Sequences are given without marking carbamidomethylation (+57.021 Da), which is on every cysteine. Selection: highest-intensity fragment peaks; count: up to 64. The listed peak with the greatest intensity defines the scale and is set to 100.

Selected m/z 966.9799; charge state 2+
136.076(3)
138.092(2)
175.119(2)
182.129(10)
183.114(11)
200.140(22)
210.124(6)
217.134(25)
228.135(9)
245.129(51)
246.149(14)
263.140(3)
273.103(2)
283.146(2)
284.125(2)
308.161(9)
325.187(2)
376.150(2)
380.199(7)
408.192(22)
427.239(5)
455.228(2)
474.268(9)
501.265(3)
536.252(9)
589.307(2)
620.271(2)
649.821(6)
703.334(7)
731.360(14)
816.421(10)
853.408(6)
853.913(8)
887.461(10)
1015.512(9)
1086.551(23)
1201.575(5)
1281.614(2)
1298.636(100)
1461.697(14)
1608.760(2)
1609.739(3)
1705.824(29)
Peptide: QVPFYPDAQALNDVEAR [high, 99%]
Monoisotopic mass: 1931.9377 Da; Intensity explained: 85%; Backbone bonds with an ion: 12 of 16; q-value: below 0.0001; Source protein: Phospho-2-dehydro-3-deoxyheptonate aldolase (dhs, Q57DB6); Precursor neutral mass: 1931.945 Da; Residues whose order the peaks leave open: Q1-V2, N12-D13, V14-A16
Identified fragments: 1298.64 (y12); 245.13 (internal PF); 1705.82 (y15); 217.13 (internal PF-CO); 1086.55 (y10); 408.19 (internal PFY); 200.14 (a2); 731.36 (y13 2+); 1461.70 (y13); 887.46 (y8); 816.42 (y7); 1015.51 (y9); 474.27 (y4); 308.16 (b3-NH3); 228.14 (b2); 853.91 (y15 2+ iso1); 703.33 (y6); 210.12 (b2-H2O); 649.82 (y12 2+); 853.41 (y15 2+); 1201.58 (y11); 136.08 (immonium Y); 455.23 (b4-NH3); 1608.76 (y14); 1281.61 (y12-NH3); 175.12 (y1); 620.27 (internal PFYPD); 284.13 (internal PDA); 325.19 (b3); 376.15 (internal YPD)

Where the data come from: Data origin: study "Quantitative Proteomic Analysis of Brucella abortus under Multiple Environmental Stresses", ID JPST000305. The sample derives from Brucella abortus. Conditions of this sample: strain: 104-M; material: cells. Protein digestion was performed with trypsin. Mass spectrometer: Q Exactive.